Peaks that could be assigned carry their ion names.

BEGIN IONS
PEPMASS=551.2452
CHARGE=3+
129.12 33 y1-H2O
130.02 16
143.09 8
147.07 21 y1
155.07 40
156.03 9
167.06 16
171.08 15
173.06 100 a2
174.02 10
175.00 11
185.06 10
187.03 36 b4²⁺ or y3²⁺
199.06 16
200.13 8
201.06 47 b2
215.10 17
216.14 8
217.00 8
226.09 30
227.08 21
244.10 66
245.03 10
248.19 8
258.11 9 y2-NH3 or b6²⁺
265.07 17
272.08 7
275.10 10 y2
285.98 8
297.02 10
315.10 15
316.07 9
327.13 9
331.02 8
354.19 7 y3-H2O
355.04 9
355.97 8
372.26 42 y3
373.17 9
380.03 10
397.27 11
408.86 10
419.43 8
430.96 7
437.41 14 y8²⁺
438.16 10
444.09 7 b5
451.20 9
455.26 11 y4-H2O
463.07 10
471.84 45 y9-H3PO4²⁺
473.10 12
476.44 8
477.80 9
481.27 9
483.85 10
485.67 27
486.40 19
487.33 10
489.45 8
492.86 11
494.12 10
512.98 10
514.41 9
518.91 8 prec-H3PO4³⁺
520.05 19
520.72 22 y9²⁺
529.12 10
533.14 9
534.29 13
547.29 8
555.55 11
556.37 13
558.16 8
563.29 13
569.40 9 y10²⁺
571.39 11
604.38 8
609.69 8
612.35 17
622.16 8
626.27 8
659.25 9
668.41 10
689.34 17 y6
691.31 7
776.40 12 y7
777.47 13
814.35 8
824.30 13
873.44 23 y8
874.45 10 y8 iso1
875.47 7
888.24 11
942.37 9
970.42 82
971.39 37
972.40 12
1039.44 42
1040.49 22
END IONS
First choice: AEDGAAPS(ph)PSSETPKK
Reliability: secure
PTMs: phosphorylation on S8 | Formula: C65H107N18O30P | Error: -0.0 ppm | Matched intensity: 30% | Organism: Rattus norvegicus | Observed mass: 1650.714 Da

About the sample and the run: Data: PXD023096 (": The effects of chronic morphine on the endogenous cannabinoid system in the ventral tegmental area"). The specimen is from Rattus norvegicus. MS/MS acquired on Orbitrap Fusion Lumos. Low-resolution MS/MS; allow 0.5 m/z on fragment masses.